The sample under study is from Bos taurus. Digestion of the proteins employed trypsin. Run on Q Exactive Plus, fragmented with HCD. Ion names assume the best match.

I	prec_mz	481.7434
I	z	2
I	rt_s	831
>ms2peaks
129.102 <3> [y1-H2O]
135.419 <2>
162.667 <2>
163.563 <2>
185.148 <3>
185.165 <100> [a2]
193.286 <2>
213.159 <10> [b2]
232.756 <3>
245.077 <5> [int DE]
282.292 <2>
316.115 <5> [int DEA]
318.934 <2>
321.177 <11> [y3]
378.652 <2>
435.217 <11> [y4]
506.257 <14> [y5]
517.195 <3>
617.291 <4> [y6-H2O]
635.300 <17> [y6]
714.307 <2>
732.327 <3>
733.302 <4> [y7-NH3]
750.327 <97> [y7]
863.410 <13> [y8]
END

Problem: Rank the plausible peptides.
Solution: VIDEANSSK [confident, 99%]

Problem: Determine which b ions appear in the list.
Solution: b2.

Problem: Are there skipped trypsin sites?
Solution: Zero missed sites.

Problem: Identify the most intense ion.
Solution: m/z 185.165 is a2: the first 2 residues (VI), charge 1+, minus CO.